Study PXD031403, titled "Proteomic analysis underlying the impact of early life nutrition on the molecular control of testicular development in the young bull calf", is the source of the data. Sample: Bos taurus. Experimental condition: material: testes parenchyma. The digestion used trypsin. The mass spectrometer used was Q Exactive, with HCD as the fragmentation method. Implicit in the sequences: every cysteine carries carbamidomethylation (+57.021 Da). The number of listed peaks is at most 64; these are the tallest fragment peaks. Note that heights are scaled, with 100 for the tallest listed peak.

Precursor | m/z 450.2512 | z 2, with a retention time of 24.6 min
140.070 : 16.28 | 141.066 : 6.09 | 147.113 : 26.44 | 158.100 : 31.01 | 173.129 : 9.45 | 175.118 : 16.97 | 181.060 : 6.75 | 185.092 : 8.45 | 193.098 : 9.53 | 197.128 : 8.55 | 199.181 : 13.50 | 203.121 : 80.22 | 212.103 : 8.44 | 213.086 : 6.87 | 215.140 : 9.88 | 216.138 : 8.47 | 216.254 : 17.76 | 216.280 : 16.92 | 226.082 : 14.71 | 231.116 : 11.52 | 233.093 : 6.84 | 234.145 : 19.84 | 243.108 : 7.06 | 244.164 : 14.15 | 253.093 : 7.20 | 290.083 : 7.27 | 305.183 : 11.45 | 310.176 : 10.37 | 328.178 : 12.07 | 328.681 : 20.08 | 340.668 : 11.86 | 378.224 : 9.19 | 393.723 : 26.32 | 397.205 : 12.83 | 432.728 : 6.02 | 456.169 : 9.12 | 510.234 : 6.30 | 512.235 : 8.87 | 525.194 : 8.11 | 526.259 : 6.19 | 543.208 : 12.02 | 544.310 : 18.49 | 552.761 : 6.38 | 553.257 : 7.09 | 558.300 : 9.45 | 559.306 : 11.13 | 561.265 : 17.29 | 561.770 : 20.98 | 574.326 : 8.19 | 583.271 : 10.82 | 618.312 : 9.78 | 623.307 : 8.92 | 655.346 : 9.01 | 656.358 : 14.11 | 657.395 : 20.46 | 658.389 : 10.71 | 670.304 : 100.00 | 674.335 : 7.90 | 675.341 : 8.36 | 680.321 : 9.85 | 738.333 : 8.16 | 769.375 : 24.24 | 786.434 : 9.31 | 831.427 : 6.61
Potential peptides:
1. NQLSVNPK [fairly high]
PTMs: none | Precursor mass error: +0.7 ppm | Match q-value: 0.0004 | Source protein: GB1/RHD3-type G domain-containing protein (LOC507055, A0AAF6DMA1) | Position in protein: 64-71 | Taxon: Bos taurus | Observed mass: 898.488 Da | Stretches of unproven order: N1-Q2, S4-N6
Marked peaks: 147.113 -> y1; 226.082 -> b2-NH3; 243.108 -> b2; 244.164 -> y2; 544.310 -> y5; 657.395 -> y6
Probable second peptide in the scan: MVSADSYK (2+), giving 231.116 -> b2; 310.176 -> y2; 512.235 -> y4; 583.271 -> y5; 670.304 -> y6; 769.375 -> y7